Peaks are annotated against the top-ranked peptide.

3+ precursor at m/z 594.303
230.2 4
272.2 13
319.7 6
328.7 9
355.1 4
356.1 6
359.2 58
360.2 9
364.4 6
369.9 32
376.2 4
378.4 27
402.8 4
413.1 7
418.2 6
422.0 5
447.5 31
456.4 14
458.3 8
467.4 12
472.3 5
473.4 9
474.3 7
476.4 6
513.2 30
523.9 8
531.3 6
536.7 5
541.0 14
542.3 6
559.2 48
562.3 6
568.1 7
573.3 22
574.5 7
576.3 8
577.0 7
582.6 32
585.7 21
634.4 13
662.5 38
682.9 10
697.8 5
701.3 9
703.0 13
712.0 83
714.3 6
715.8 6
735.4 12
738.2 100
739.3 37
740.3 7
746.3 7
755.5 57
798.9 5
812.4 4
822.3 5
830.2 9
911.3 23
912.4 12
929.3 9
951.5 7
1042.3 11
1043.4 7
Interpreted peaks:
272.2 y2
359.2 y3
458.3 y4
573.3 y5
701.3 y6
523.9 y9²⁺
634.4 b4
735.4 b5
951.5 b7
476.4 b7²⁺
541.0 b8²⁺
662.5 b10²⁺
712.0 b11²⁺
755.5 b12²⁺
812.4 y7-H2O
356.1 b2-H2O
467.4 b7-H2O²⁺
703.0 b11-H2O²⁺
746.3 b12-H2O²⁺
360.2 y3 13C
Hits:
* (tmt)-GSFITSEEQDVSPR 99%
Elemental formula: C73[13C]4H122N19[15N]O28 | Calculated monoisotopic mass: 1779.8842 Da | Protein match: Alpha-methylacyl-CoA racemase (AMACR, Q9UHK6) | Location: 313-326 | Precursor neutral mass: 1779.887 Da | Residues the ladder does not order: G1-I4, S6-E7, P13-R14

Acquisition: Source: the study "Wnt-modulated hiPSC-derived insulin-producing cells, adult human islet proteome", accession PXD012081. Organism(s): Homo sapiens. Experimental condition: run type: fraction series; material: hiPSC-derived pancreatic endocrine cells and adult pancreatic islets (mixed in TMT pool); extract: basic pH reversed-phase peptide fraction. Digest: trypsin. The mass spectrometer used was Orbitrap Fusion, with CID as the fragmentation method. Fragment m/z values are accurate only to about 0.5.